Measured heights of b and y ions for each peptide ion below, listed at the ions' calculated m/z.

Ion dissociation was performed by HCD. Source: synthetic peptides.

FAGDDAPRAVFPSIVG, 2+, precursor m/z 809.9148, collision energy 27
<pre>
    175.108 <28%> (y2+)
    219.113 <17%> (b2+)
    276.134 <3%> (b3+)
    288.192 <5%> (y3+)
    375.224 <1%> (y4+)
    391.161 <7%> (b4+)
    451.212 <2%> (b9++)
    472.277 <37%> (y5+)
    473.279 <4%> (y9++)
    500.746 <9%> (b10++)
    506.188 <7%> (b5+)
    574.280 <24%> (b11++)
    577.225 <7%> (b6+)
    619.345 <14%> (y6+)
    622.807 <15%> (b12++)
    666.323 <42%> (b13++)
    722.865 <24%> (b14++)
    772.399 <15%> (b15++)
    830.379 <2%> (b8+)
    901.416 <3%> (b9+)
    1000.485 <47%> (b10+)
    1042.604 <14%> (y10+)
    1113.641 <5%> (y11+)
    1147.553 <100%> (b11+)
    1228.668 <3%> (y12+)
    1331.638 <30%> (b13+)
    1343.695 <1%> (y13+)
    1400.717 <5%> (y14+)
    1444.722 <29%> (b14+)
</pre>

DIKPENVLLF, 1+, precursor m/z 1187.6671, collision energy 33
<pre>
    166.086 <2%> (y1+)
    229.118 <10%> (b2+)
    279.170 <10%> (y2+)
    357.213 <25%> (b3+)
    392.254 <3%> (y3+)
    454.266 <14%> (b4+)
    583.309 <37%> (b5+)
    697.352 <32%> (b6+)
    796.420 <100%> (b7+)
    831.461 <88%> (y7+)
    909.504 <71%> (b8+)
    959.556 <47%> (y8+)
    1022.588 <47%> (b9+)
    1072.640 <18%> (y9+)
</pre>

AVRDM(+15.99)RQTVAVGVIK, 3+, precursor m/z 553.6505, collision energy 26
<pre>
    147.113 <45%> (y1+)
    171.113 <2%> (b2+)
    260.197 <21%> (y2+)
    327.214 <1%> (b3+)
    359.265 <1%> (y3+)
    373.192 <7%> (b6++)
    416.287 <2%> (y4+)
    437.222 <2%> (b7++)
    442.241 <72%> (b4+)
    515.355 <1%> (y5+)
    572.798 <4%> (b10++)
    586.392 <3%> (y6+)
    609.355 <100%> (y11++)
    622.332 <3%> (b11++)
    650.843 <30%> (b12++)
    666.869 <2%> (y12++)
    685.461 <1%> (y7+)
    700.377 <76%> (b13++)
    756.919 <55%> (b14++)
    786.508 <1%> (y8+)
    914.567 <1%> (y9+)
</pre>

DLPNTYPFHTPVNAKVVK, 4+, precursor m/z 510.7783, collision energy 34
<pre>
    147.113 <91%> (y1+)
    173.128 <45%> (y3++)
    229.118 <61%> (b2+)
    246.181 <35%> (y2+)
    345.250 <33%> (y3+)
    364.889 <13%> (y10+++)
    427.777 <47%> (y8++)
    446.263 <28%> (y12+++)
    478.300 <30%> (y9++)
    500.617 <18%> (y13+++)
    544.382 <11%> (y5+)
    546.830 <27%> (y10++)
    572.314 <14%> (y15+++)
    658.425 <29%> (y6+)
    668.890 <81%> (y12++)
    750.422 <32%> (y13++)
    800.946 <20%> (y14++)
    854.546 <100%> (y8+)
    857.967 <19%> (y15++)
    955.594 <28%> (y9+)
</pre>

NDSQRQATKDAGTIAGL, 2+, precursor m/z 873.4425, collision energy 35
<pre>
    189.123 <26%> (y2+)
    230.077 <56%> (b2+)
    260.160 <31%> (y3+)
    572.771 <56%> (b10++)
    601.269 <56%> (b5+)
    608.289 <43%> (b11++)
    687.324 <35%> (b13++)
    800.365 <70%> (b7+)
    901.412 <94%> (b8+)
    1029.507 <43%> (b9+)
    1144.534 <100%> (b10+)
    1215.571 <37%> (b11+)
    1272.593 <42%> (b12+)
</pre>

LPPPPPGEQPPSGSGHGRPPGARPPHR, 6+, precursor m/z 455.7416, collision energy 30
<pre>
    175.119 <12%> (y1+)
    211.144 <9%> (b2+)
    308.197 <7%> (b3+)
    405.250 <19%> (b4+)
    445.582 <2%> (y12+++)
    464.589 <3%> (y13+++)
    492.778 <6%> (y9++)
    493.599 <4%> (y14+++)
    502.302 <14%> (b5+)
    506.283 <5%> (y4+)
    512.607 <9%> (y15+++)
    541.617 <34%> (y16+++)
    573.968 <100%> (y17+++)
    606.319 <35%> (y18+++)
    647.331 <2%> (b20+++)
    656.377 <9%> (b7+)
    774.401 <3%> (b24+++)
    785.419 <5%> (b8+)
</pre>

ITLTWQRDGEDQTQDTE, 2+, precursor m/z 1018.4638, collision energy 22
<pre>
    148.060 <6%> (y1+)
    215.139 <15%> (b2+)
    249.108 <20%> (y2+)
    328.223 <2%> (b3+)
    364.135 <15%> (y3+)
    429.271 <25%> (b4+)
    492.194 <40%> (y4+)
    593.241 <49%> (y5+)
    615.350 <7%> (b5+)
    658.318 <3%> (b11++)
    721.300 <15%> (y6+)
    722.347 <10%> (b12++)
    743.409 <12%> (b6+)
    772.871 <18%> (b13++)
    804.332 <9%> (y13++)
    836.327 <17%> (y7+)
    836.900 <42%> (b14++)
    854.856 <20%> (y14++)
    894.413 <96%> (b15++)
    899.510 <28%> (b7+)
    911.398 <32%> (y15++)
    944.937 <100%> (b16++)
    965.369 <4%> (y8+)
    1014.537 <21%> (b8+)
    1022.391 <9%> (y9+)
    1071.558 <7%> (b9+)
    1137.418 <13%> (y10+)
    1200.601 <37%> (b10+)
    1293.519 <23%> (y11+)
    1315.628 <23%> (b11+)
    1421.578 <13%> (y12+)
    1443.686 <37%> (b12+)
    1544.734 <24%> (b13+)
    1607.657 <13%> (y13+)
    1672.792 <10%> (b14+)
    1708.704 <8%> (y14+)
    1787.819 <4%> (b15+)
</pre>